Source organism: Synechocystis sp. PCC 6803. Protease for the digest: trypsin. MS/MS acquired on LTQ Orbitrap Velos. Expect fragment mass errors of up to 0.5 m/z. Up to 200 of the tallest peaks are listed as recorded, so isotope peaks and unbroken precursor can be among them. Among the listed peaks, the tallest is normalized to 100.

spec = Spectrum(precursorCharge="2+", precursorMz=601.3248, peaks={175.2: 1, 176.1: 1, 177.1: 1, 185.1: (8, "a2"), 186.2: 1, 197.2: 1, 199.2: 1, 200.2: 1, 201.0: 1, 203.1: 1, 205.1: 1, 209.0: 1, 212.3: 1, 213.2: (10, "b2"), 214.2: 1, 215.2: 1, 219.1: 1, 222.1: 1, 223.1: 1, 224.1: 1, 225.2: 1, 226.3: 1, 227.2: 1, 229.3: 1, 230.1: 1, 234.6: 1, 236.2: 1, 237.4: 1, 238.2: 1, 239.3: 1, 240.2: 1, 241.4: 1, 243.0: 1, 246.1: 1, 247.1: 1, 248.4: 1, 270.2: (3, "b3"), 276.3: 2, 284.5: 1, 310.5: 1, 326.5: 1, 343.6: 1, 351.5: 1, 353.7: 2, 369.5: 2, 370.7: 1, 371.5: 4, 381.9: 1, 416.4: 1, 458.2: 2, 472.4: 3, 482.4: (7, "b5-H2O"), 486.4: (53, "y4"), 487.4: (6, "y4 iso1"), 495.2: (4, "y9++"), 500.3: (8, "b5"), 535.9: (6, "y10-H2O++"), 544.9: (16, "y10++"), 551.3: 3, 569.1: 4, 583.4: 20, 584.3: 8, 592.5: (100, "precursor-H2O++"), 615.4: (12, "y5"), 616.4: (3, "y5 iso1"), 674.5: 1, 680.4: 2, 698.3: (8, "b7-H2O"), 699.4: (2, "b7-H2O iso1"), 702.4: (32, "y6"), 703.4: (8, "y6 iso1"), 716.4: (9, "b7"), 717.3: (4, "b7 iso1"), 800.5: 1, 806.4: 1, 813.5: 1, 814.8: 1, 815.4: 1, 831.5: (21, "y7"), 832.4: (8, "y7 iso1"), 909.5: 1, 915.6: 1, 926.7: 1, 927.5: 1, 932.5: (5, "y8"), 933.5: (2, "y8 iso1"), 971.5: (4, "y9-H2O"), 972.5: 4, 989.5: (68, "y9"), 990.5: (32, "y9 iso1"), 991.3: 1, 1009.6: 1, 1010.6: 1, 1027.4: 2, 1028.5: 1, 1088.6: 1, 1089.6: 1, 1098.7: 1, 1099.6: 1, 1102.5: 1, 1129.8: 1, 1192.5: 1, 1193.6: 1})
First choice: IVGTESEPLTR
Confidence: confident, 99%
Molecular formula: C51H88N14O19
Calculated monoisotopic mass: 1200.6350 Da
Error: +0.0 ppm
Matched intensity: 83%
Bond coverage: 7 of 10
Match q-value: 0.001
Residues the ladder does not order: P8-R11